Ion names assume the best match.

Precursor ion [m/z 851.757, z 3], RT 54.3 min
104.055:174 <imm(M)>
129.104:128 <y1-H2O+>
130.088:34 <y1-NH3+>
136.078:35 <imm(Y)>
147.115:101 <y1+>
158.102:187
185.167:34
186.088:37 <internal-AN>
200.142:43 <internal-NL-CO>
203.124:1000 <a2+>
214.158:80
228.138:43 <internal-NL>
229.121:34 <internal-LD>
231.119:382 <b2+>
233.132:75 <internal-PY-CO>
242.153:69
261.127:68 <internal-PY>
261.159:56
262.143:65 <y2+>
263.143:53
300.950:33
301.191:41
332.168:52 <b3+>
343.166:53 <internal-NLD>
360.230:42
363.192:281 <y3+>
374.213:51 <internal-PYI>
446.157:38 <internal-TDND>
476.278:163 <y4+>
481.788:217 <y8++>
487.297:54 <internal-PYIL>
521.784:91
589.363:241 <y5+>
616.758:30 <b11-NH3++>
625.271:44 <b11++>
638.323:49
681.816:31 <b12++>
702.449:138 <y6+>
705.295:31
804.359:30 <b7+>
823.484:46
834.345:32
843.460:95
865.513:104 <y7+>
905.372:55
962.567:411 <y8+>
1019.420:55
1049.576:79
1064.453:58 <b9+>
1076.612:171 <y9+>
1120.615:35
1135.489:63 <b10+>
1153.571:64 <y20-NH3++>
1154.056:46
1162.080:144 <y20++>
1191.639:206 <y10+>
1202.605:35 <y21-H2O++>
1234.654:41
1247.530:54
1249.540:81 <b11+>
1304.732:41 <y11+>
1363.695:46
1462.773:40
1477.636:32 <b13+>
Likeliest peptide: MVTDNDKMEANLDNPYILITDK (very high)
PTMs: none | Intensity explained: 78% | Bond coverage: 16 of 21 | Neutral mass: 2552.249 Da

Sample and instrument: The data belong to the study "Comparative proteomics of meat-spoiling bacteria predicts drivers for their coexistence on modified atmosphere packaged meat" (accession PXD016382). Experimental condition: material: bacterial cells; medium: meat simulation medium; time: exponential growth phase. Proteolysis: trypsin. Peptides were fragmented with HCD and the spectra were recorded on Q Exactive HF-X.